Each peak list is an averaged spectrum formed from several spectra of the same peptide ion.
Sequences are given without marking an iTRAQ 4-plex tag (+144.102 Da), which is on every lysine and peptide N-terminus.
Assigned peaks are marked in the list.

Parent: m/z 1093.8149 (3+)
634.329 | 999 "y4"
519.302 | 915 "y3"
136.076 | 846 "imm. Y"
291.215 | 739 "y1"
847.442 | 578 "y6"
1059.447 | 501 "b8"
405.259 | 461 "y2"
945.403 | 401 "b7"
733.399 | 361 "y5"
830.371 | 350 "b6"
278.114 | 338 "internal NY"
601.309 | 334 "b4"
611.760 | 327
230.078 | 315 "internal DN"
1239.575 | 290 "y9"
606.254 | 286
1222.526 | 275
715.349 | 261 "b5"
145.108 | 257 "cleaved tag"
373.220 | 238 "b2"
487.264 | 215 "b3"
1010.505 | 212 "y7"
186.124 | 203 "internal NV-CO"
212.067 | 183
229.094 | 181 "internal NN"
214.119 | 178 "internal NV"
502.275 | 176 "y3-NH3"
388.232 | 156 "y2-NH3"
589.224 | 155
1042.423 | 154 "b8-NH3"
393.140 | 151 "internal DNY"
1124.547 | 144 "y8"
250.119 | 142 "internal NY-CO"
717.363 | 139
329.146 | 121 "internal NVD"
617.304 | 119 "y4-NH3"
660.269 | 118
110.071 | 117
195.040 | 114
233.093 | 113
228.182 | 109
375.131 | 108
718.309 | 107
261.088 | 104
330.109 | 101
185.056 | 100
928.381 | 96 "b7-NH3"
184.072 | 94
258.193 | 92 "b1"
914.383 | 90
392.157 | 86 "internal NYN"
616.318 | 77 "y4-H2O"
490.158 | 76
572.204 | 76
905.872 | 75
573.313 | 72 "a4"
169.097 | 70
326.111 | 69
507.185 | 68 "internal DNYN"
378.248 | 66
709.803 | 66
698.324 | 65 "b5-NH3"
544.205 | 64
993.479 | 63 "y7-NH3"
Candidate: IDNNNDDNYNVDNYNVDNYNVDNNK - almost certain, 99%
Formula: C130[13C]6H199N39[15N]2O54
Calculated mass: 3278.4228 Da
Bond coverage: 17 of 24
Residues whose order the peaks leave open: Y9-V16

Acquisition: The biological material was derived from Plasmodium falciparum. Fragmentation was carried out by HCD.